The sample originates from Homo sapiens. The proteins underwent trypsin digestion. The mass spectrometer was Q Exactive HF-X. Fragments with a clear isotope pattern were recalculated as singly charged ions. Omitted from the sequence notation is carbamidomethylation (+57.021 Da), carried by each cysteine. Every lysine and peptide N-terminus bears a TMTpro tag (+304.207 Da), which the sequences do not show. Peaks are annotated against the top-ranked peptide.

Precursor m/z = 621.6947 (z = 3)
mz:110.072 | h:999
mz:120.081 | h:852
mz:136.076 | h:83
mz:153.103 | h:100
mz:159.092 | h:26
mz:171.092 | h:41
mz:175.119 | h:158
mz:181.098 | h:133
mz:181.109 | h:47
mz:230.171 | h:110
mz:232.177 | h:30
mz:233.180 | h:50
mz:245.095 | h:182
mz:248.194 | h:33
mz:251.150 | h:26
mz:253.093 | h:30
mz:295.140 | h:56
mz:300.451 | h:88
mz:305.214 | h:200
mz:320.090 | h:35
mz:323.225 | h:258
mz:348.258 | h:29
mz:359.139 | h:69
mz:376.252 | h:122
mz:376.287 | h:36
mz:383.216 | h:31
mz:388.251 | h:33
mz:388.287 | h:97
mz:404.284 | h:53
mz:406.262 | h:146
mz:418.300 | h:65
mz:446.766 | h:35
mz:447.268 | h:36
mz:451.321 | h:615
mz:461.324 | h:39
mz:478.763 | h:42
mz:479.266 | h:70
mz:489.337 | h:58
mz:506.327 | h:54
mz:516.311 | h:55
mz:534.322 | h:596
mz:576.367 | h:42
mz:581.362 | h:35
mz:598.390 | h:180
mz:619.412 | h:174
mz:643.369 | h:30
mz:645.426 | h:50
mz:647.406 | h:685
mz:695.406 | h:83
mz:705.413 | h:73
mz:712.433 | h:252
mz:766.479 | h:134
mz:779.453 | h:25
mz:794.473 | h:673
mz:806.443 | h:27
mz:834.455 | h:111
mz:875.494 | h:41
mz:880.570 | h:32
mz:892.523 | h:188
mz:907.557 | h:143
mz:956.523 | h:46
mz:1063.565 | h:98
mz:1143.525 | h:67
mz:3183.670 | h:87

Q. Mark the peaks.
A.
m/z 451.321: y1
m/z 598.390: y2
m/z 712.433: y3
m/z 956.523: y5
m/z 478.763: y5(2+)
m/z 406.262: b1
m/z 534.322: b2
m/z 647.406: b3
m/z 794.473: b4
m/z 907.557: b5
m/z 581.362: y2-NH3
m/z 695.406: y3-NH3
m/z 892.523: y5-CH4SO
m/z 446.766: y5-CH4SO(2+)
m/z 516.311: b2-H2O
m/z 506.327: a2
m/z 619.412: a3
m/z 766.479: a4
m/z 245.095: PM(ox) internal
m/z 359.139: PM(ox)N internal
m/z 120.081: imm F
m/z 305.214: intact tag
m/z 447.268: y5-CH4SO(2+) 13C

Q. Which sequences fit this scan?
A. TQIFLPM(ox)NFK (prob. 0.99)

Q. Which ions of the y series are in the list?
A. y1, y2, y3 and y5.

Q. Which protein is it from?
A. Ecto-ADP-ribosyltransferase 3 (ART3, Q13508), residues 82 to 91.

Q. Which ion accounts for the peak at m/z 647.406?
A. m/z 647.406 is identified as b3, representing the first 3 residues (TQI), charge 1+.

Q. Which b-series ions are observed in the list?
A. b1, b2, b3, b4 and b5.